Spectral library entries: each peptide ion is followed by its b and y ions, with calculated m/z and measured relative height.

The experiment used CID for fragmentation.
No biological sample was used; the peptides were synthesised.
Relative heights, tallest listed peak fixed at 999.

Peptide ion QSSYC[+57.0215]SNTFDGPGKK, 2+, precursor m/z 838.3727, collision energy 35
- 429.282 43 y4
- 466.193 43 b4
- 486.303 999 y5
- 601.330 109 y6
- 605.780 65 y11++
- 687.311 65 y12++
- 730.827 239 y13++
- 748.399 109 y7
- 765.320 109 b14++
- 774.343 174 y14++
- 849.446 87 y8
- 963.489 109 y9
- 1050.521 217 y10
- 1190.442 413 b10
- 1210.552 174 y11
- 1373.615 43 y12
- 1460.647 22 y13
- 1529.633 22 b14

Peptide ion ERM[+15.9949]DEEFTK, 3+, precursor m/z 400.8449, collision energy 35
- 147.113 97 y1
- 198.118 42 y3++
- 248.160 111 y2
- 262.639 28 y4++
- 327.161 28 y5++
- 339.132 55 b5++
- 384.674 28 y6++
- 395.229 999 y3
- 458.192 14 y7++
- 524.271 458 y4
- 527.711 28 b8++
- 536.242 69 y8++
- 653.314 55 y5

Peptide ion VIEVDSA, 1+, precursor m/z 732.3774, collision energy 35
- 213.160 50 b2
- 292.114 10 y3
- 342.202 390 b3
- 391.182 110 y4
- 441.271 420 b4
- 520.225 250 y5
- 556.298 999 b5
- 633.309 20 y6
- 643.330 729 b6

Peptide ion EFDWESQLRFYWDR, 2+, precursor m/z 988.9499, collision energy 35
- 476.225 20 y3
- 635.820 160 y9++
- 639.289 20 y4
- 700.341 20 y10++
- 786.357 60 y5
- 793.381 999 y11++
- 794.299 120 b6
- 850.894 50 y12++
- 924.429 180 y13++
- 1191.543 20 b9
- 1501.675 20 b11
- 1802.781 110 b13

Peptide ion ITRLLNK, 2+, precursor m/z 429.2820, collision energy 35
- 147.113 240 y1
- 215.139 90 b2
- 242.666 70 b4++
- 244.166 150 y4++
- 261.156 270 y2
- 322.216 60 y5++
- 356.229 70 b6++
- 371.240 140 b3
- 372.740 320 y6++
- 374.240 100 y3
- 484.324 180 b4
- 487.324 70 y4
- 597.408 849 b5
- 643.425 200 y5
- 711.451 999 b6
- 744.473 210 y6

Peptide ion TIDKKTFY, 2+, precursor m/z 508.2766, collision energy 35
- 182.081 80 y1
- 215.139 190 b2
- 329.150 90 y2
- 330.166 100 b3
- 343.697 20 y5++
- 401.211 300 y6++
- 417.740 120 b7++
- 430.197 10 y3
- 458.261 190 b4
- 558.292 110 y4
- 586.356 80 b5
- 686.387 220 y5
- 687.404 140 b6
- 801.414 999 y6
- 834.472 100 b7

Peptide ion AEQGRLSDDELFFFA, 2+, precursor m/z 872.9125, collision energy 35
- 384.192 70 y3
- 531.260 50 y4
- 542.268 30 b5
- 607.786 50 b11++
- 644.344 40 y5
- 655.352 60 b6
- 680.333 20 y11++
- 681.320 260 b12++
- 742.384 70 b7
- 754.854 909 b13++
- 773.387 70 y6
- 828.389 999 b14++
- 837.394 60 y14++
- 857.411 70 b8
- 972.438 40 b9
- 1003.441 10 y8
- 1090.473 20 y9
- 1101.481 70 b10
- 1203.557 20 y10
- 1214.565 230 b11
- 1361.633 320 b12
- 1508.702 160 b13

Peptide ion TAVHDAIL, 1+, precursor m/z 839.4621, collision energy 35
- 409.219 40 b4
- 524.246 80 b5
- 568.309 80 y5
- 595.283 320 b6
- 667.377 40 y6
- 708.367 999 b7

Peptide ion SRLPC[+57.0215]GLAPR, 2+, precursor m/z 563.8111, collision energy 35
- 175.119 90 y1
- 244.140 220 b2
- 272.172 120 y2
- 336.168 40 b6++
- 337.176 20 y6++
- 343.209 90 y3
- 357.224 90 b3
- 385.703 270 y7++
- 392.710 30 b7++
- 428.229 60 b8++
- 442.245 150 y8++
- 454.277 50 b4
- 456.293 70 y4
- 476.755 40 b9++
- 513.314 220 y5
- 520.295 140 y9++
- 614.308 40 b5
- 671.329 60 b6
- 673.345 180 y6
- 770.398 999 y7
- 784.413 180 b7
- 855.451 629 b8
- 883.482 539 y8
- 952.503 110 b9